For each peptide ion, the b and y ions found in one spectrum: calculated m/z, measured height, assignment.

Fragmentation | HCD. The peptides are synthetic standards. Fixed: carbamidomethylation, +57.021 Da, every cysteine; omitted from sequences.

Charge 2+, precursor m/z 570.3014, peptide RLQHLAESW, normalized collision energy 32
> 535.310 100 = b4
> 424.741 74 = b7++
> 360.219 72 = b6++
> 292.129 68 = y2
> 205.097 62 = y1
> 324.701 62 = b5++
> 848.474 55 = b7
> 648.394 50 = b5
> 268.159 49 = b4++
> 468.257 41 = b8++
> 719.431 40 = b6
> 398.251 21 = b3
> 935.506 21 = b8
> 742.352 4 = y6
> 270.192 3 = b2
> 421.172 3 = y3
> 492.209 2 = y4

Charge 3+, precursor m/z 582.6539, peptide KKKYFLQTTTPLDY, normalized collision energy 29
> 182.081 100 = y1
> 620.358 81 = b10++
> 782.940 69 = b13++
> 297.108 67 = y2
> 725.427 57 = b12++
> 507.245 11 = y4
> 668.885 10 = b11++
> 1239.710 8 = b10
> 129.102 7 = b2++
> 569.835 7 = b9++
> 695.424 5 = b5
> 808.508 5 = b6
> 936.567 5 = b7
> 257.197 4 = b2
> 519.311 4 = b8++
> 1037.614 3 = b8
> 385.292 2 = b3
> 468.787 2 = b7++
> 548.355 2 = b4
> 1138.662 2 = b9

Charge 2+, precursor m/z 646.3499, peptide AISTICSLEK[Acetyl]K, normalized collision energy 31
> 1107.571 100 = y9
> 806.408 93 = y6
> 646.377 50 = y5
> 185.128 49 = b2
> 919.492 39 = y7
> 317.218 34 = y2
> 1020.539 23 = y8
> 446.261 16 = y3
> 272.160 12 = b3
> 147.113 9 = y1
> 559.345 9 = y4
> 373.208 8 = b4
> 403.707 6 = y6++
> 460.250 6 = y7++
> 510.773 1 = y8++

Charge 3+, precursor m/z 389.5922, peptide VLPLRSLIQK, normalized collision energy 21
> 477.808 100 = y8++
> 213.160 8 = b2
> 534.350 5 = y9++
> 147.113 1 = y1

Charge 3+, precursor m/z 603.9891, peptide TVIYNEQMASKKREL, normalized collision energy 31
> 805.422 100 = y13++
> 748.880 67 = y12++
> 201.123 31 = b2
> 667.348 23 = y11++
> 610.327 5 = y10++
> 314.207 4 = b3
> 760.468 3 = y6
> 831.505 3 = y7
> 962.545 3 = y8
> 417.246 2 = y3
> 545.341 2 = y4
> 854.956 2 = y14++
> 1090.604 2 = y9
> 545.805 1 = y9++

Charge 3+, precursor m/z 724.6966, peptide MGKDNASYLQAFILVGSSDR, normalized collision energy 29
> 521.231 100 = y5
> 733.384 84 = y7
> 620.300 79 = y6
> 846.468 34 = y8
> 993.536 32 = y9
> 590.277 31 = b11++
> 1064.573 21 = y10
> 464.210 17 = y4
> 175.119 16 = y1
> 867.367 13 = b8
> 980.451 13 = b9
> 1179.546 13 = b11
> 663.811 12 = b12++
> 554.758 9 = b10++
> 704.303 9 = b7
> 617.271 8 = b6
> 1326.615 7 = b12
> 377.178 6 = y3
> 720.353 5 = b13++
> 1192.632 5 = y11
> 490.729 3 = b9++
> 826.429 3 = b15++
> 1108.509 3 = b10
> 1439.699 3 = b13

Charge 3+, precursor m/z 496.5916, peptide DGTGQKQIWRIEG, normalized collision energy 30
> 660.346 100 = y5
> 773.430 37 = y6
> 607.836 30 = y10++
> 658.359 30 = y11++
> 474.267 22 = y4
> 715.337 18 = b7
> 901.489 18 = y7
> 173.056 10 = b2
> 515.296 10 = y8++
> 274.103 9 = b3
> 579.325 7 = y9++
> 387.219 6 = y6++
> 585.804 6 = b10++
> 686.870 6 = y12++
> 642.346 5 = b11++
> 205.082 4 = y2

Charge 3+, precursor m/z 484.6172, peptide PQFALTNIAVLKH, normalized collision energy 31
> 156.077 100 = y1
> 567.361 71 = y5
> 444.224 43 = b4
> 496.324 40 = y4
> 226.119 38 = b2
> 557.308 37 = b5
> 772.399 37 = b7
> 397.256 28 = y3
> 284.172 19 = y2
> 373.187 19 = b3
> 658.356 11 = b6
> 680.445 11 = y6
> 248.666 7 = y4++
> 340.726 7 = y6++
> 613.866 7 = y11++
> 794.488 7 = y7
> 504.814 5 = y9++
> 895.536 5 = y8
> 397.748 4 = y7++
> 448.272 4 = y8++
> 885.483 4 = b8
> 1008.620 2 = y9
> 677.896 1 = y12++

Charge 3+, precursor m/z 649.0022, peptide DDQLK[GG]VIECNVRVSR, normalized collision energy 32
> 616.332 100 = y10++
> 737.401 73 = y11++
> 566.798 52 = y9++
> 793.943 39 = y12++
> 359.120 21 = b3
> 510.256 18 = y8++
> 445.735 10 = y7++
> 231.061 9 = b2
> 472.204 6 = b4
> 175.119 5 = y1
> 857.973 5 = y13++
> 714.342 4 = b5
> 361.219 2 = y3
> 915.486 2 = y14++
> 262.151 1 = y2

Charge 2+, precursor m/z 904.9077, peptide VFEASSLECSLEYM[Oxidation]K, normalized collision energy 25
> 1075.443 100 = y8
> 247.144 89 = b2
> 1362.592 83 = y11
> 1275.560 82 = y10
> 1188.527 63 = y9
> 376.187 61 = b3
> 457.212 58 = y3
> 586.254 55 = y4
> 946.401 52 = y7
> 1433.629 48 = y12
> 1562.671 47 = y13
> 447.224 30 = b4
> 786.370 18 = y6
> 147.113 16 = y1
> 1352.604 14 = b12
> 863.415 13 = b8
> 294.148 10 = y2